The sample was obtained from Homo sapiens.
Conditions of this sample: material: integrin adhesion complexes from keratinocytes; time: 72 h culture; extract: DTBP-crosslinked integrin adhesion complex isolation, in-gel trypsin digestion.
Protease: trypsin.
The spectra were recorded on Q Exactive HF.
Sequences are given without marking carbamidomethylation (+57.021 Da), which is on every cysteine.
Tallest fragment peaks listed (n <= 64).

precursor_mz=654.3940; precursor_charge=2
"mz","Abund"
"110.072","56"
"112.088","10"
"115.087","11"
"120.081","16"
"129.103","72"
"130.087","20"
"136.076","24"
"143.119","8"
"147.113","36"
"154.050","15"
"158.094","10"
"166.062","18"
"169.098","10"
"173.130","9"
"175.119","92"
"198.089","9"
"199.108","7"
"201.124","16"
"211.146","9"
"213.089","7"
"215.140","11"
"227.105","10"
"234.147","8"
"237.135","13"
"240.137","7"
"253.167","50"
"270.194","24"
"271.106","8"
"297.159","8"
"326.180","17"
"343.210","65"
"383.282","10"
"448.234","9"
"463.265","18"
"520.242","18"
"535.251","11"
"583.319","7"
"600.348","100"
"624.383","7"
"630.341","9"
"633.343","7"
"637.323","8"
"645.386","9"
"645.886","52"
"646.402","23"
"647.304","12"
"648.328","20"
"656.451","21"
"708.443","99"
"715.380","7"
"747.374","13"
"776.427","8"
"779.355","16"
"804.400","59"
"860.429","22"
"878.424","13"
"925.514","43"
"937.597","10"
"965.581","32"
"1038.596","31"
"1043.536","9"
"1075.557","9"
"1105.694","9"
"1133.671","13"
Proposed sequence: LRLPLDKEPAR
Conf.: 99%
Modified residues: none
Molecular formula: C58H102N18O16
Error: +1.0 ppm
Residues the ladder does not order: L1-R2, P4-L5, K7-E8, P9-A10
Assigned peaks: 600.35 = y5 | 708.44 = b6 | 175.12 = y1 | 343.21 = y3 | 645.89 = prec-17(2+) | 253.17 = b2-17 | 925.51 = y8 | 965.58 = b8 | 1038.60 = y9 | 270.19 = b2 | 463.27 = y8(2+) | 326.18 = y3-17 | 1133.67 = b10 | 169.10 = int. PA | 383.28 = b3 | 112.09 = Imm-R-17 | 158.09 = y1-17 | 227.11 = int. EP | 645.39 = prec-18(2+) | 211.15 = int. LP | 715.38 = y6 | 199.11 = int. EP-28 | 583.32 = y5-17